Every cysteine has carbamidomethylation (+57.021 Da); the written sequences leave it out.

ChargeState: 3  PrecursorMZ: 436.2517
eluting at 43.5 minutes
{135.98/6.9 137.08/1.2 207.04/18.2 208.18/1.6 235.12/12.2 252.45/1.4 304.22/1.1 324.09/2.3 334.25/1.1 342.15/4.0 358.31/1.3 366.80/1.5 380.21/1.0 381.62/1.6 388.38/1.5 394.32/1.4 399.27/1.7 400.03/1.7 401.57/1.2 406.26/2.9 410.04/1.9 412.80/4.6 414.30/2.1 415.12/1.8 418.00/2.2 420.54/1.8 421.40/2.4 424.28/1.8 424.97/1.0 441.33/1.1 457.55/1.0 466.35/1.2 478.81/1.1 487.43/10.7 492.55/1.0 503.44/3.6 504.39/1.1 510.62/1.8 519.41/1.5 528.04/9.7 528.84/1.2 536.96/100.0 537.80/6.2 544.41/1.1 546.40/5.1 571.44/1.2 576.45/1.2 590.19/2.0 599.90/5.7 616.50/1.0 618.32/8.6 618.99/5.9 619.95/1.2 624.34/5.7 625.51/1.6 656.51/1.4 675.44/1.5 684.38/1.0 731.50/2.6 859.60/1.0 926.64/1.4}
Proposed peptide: AYVNKVEDLKK
Match confidence: 99%
Modifications: none
Formula: C59H99N15O18
Mass error: +3.1 ppm
Intensity explained: 65%
Bonds covered: 5 of 10
Observed mass: 1305.733 Da
Fragment matches: 536.96 (y9^2), 207.04 (a2), 235.12 (b2), 487.43 (y8^2), 528.04 (y9-18^2), 618.32 (y10^2), 135.98 (imm Y), 412.80 (y10^3), 503.44 (y4), 731.50 (y6), 421.40 (y7-18^2), 504.39 (y4 isotope)

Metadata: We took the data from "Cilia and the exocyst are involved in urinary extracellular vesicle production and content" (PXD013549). Biological source: Canis lupus familiaris. The study asks how the exocyst subunit Exoc5, needed for ciliogenesis, affects the number and protein content of extracellular vesicles released by kidney tubule (MDCK) cells. Vesicles from control, Exoc5 knockdown and EXOC5 overexpressing MDCK cells, each in triplicate, were analysed by shotgun proteomics. Conditions of this sample: strain: MDCK; material: extracellular vesicles from conditioned medium; medium: MEM with 5% exosome-depleted FBS; extract: ultracentrifugation pellet, tryptic digest. The protease used was trypsin. The instrument was LTQ Orbitrap Elite. Expect fragment mass errors of up to 0.5 m/z.